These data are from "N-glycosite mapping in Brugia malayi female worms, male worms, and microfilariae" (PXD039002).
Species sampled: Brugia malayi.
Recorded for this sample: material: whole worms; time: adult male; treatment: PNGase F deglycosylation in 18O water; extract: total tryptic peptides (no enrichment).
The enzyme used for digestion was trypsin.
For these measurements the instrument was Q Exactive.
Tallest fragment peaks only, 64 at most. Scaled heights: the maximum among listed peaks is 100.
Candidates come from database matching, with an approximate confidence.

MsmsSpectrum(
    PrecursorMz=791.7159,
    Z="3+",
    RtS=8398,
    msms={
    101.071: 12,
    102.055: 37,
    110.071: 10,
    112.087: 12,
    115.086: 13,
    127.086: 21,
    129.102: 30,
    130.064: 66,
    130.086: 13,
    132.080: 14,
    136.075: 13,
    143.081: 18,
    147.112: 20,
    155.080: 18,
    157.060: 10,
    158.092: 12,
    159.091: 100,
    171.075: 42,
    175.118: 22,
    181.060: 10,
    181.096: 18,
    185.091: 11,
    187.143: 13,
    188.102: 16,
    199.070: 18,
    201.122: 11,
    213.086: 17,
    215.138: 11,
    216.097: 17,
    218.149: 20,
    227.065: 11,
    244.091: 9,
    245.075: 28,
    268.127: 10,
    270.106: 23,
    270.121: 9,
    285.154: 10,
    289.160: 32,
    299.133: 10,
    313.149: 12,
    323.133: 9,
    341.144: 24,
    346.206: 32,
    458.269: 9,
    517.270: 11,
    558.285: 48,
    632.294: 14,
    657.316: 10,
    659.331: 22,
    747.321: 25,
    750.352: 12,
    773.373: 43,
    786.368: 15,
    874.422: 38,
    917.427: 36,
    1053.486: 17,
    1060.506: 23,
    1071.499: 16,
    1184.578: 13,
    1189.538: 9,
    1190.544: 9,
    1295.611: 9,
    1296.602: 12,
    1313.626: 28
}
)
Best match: EDINNDRITIEWTNTPDGAAK
Confidence: secure
Elemental formula: C100H157N29O38; Theoretical neutral mass: 2372.1244 Da; Explained intensity: 63%; Bond coverage: 11 of 20; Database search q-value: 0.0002; Observed mass: 2372.126 Da
Fragment annotation: 102.055 [a1], 112.087 [immonium R-NH3], 115.086 [int(AA-CO)], 129.102 [y1-H2O], 130.086 [y1-NH3], 143.081 [int(AA)], 147.112 [y1], 159.091 [immonium W], 185.091 [int(PD-CO)], 187.143 [int(IT-CO)], 188.102 [int(TN-CO)], 201.122 [y2-NH3], 213.086 [int(PD)], 215.138 [int(IT)], 216.097 [int(TN)], 218.149 [y2], 227.065 [b2-H2O], 244.091 [int(DGA)], 245.075 [b2], 270.106 [int(PDG)], 313.149 [int(NTP)], 341.144 [int(PDGA)], 346.206 [y4], 558.285 [y6], 657.316 [b11 2+], 659.331 [y7], 750.352 [b12 2+], 773.373 [y8], 874.422 [y9], 1053.486 [b9-H2O], 1060.506 [y10], 1071.499 [b9], 1184.578 [b10], 1189.538 [y11], 1190.544 [y11 isotope], 1295.611 [b11-H2O], 1296.602 [b11-NH3], 1313.626 [b11]